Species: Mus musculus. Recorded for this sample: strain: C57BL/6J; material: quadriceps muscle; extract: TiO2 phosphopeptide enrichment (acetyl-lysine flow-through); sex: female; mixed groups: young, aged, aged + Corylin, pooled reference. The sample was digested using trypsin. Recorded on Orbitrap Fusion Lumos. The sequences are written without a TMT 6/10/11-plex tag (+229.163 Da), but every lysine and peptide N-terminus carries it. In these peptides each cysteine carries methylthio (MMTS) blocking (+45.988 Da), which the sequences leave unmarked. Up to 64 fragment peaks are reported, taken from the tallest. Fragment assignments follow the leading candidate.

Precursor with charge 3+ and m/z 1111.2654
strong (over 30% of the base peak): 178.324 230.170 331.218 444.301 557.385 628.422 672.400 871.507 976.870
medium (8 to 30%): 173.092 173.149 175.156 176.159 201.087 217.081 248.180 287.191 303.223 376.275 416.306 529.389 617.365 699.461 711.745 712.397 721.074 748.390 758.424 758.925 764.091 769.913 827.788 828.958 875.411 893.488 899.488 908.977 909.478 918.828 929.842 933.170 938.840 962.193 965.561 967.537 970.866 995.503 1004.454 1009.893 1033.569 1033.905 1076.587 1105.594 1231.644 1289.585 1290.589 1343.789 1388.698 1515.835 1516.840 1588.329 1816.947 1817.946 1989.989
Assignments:
875.41	y8
1004.45	y9
1289.59	y12
1816.95	y15
908.98	y15^2+
331.22	b1
444.30	b2
557.39	b3
628.42	b4
699.46	b5
871.51	b7
1343.79	b9
672.40	b9^2+
1515.84	b11
758.42	b11^2+
965.56	b13^2+
303.22	a1
416.31	a2
529.39	a3
1105.59	p-NH3^3+
230.17	intact tag
758.93	b11^2+ M+1
909.48	y15^2+ M+1
1290.59	y12 M+1
1516.84	b11 M+1
1817.95	y15 M+1
First choice: TLLAAGDKDGDGKIGVEEFSTLVAES with a sodium ion in place of a proton (+21.982 Da); the site is not settled
P(correct): 0.40
Runners-up: -
Observed mass: 3330.774 Da